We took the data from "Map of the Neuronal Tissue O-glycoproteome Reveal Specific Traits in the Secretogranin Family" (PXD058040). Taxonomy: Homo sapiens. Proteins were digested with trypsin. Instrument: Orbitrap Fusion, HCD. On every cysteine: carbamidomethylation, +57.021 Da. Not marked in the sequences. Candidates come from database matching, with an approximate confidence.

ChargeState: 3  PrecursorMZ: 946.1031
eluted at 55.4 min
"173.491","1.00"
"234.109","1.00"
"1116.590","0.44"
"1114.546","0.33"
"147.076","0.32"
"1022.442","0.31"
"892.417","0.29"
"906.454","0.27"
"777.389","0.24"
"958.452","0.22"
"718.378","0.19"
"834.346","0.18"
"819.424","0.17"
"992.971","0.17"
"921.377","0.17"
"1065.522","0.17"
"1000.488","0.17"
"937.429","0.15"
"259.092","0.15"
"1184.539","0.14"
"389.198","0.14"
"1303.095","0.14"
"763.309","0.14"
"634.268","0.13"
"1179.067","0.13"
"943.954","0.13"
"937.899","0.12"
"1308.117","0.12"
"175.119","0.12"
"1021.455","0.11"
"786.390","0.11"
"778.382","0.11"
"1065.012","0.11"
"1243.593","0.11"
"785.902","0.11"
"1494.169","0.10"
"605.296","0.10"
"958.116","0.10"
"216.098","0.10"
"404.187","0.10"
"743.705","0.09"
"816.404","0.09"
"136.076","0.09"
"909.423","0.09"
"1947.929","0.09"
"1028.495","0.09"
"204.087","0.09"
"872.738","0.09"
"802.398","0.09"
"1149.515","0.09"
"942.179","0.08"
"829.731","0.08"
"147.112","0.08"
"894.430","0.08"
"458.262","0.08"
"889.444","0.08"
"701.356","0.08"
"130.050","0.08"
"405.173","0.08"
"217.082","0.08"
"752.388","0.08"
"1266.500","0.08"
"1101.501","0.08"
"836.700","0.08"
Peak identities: 234.109 = y2 | 1116.590 = b10 | 147.076 = y1 | 906.454 = b8 | 718.378 = b6 | 834.346 = y8 | 819.424 = b7 | 921.377 = y9 | 763.309 = y7 | 634.268 = y6 | 605.296 = b5 | 216.098 = y2-H2O | 136.076 = imm(Y) | 802.398 = b7-NH3 | 701.356 = b6-NH3 | 130.050 = y1-NH3 | 217.082 = y2-NH3 | 1266.500 = y12
Proposed peptide: VLDNYLTSPLPEEVDETSAEDEGVSQ
Posterior probability: 0.99
Molecular formula: C120H186N28O51 | Explained intensity: 35% | Bonds covered: 12 of 25 | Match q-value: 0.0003 | From protein: Chloride intracellular channel protein 1 (CLIC1, O00299) | Residues whose order the peaks leave open: V1-Y5, P9-L10, P11-V14, D15-T17, D21-V24